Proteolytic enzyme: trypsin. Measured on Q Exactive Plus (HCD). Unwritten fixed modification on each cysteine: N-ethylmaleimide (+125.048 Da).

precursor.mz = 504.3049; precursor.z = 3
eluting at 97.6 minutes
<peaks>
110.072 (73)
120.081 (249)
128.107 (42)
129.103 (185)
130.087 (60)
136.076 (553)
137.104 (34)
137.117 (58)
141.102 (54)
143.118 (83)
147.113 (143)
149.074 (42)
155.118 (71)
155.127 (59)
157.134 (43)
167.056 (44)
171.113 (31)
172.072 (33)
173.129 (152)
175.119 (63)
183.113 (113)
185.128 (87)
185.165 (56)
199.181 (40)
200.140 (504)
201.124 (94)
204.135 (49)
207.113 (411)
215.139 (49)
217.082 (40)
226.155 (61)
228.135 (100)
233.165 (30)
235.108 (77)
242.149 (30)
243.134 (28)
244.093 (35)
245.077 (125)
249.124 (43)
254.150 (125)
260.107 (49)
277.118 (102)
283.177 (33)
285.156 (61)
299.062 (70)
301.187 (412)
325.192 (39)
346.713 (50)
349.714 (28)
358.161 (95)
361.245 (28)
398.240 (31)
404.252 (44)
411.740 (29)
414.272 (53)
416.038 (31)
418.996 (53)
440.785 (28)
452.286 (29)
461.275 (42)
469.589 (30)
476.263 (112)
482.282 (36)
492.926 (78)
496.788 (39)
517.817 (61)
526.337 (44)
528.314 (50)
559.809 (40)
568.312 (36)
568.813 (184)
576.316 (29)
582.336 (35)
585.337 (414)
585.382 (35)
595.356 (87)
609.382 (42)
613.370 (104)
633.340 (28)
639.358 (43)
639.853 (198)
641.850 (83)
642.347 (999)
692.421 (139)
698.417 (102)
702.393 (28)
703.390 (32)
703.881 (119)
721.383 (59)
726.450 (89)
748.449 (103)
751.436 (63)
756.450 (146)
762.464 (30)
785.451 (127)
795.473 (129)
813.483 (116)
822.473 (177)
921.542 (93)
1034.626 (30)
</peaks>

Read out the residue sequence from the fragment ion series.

The precursor's neutral mass is 1509.893 Da, given m/z 504.3049 and charge 3+.

y series (read from the C-terminus; start 19.018, water plus a proton):
y1 147.113: +128.095 = K
y2 204.135: +57.022 = G
y3 301.187: +97.052 = P
y4 414.272: +113.085 = L/I
y5 528.314: +114.042 = N
y6 585.337: +57.023 = G
y7 698.417: +113.080 = L/I
y8 785.451: +87.034 = S
Gap between the last y ion and the whole peptide (MH+): 725.45 = an unread stretch

Reading from the N-terminal end, the b series starts at a proton (1.007):
b(n) 526.337: +525.330 = an unread stretch
b(n) 613.370: +87.033 = S
b(n) 726.450: +113.080 = L/I
b(n) 813.483: +87.033 = S

What the steps support is <525.330>SLSLGNLPGK; they leave the rest open. L stands for leucine or isoleucine, which have the same mass.

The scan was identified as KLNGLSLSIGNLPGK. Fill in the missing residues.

KLNGL weighs 525.327, for the gap of 525.330.
Its calculated mass is 1509.888 Da, and the precursor gives 1509.893.

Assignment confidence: secure, 99%
Peak identities:
y1-18 129.10
y1-17 130.09
y1 147.11
y2 204.14
y3-18 283.18
int. LNG 285.16
y3 301.19
y7(2+) 349.71
b8-18(2+) 398.24
y4 414.27
b5 526.34
y5 528.31
y6-17 568.31
y6 585.34
b6-18 595.36
b6 613.37
y7 698.42
b7 726.45
y8 785.45
b8-18 795.47
b8 813.48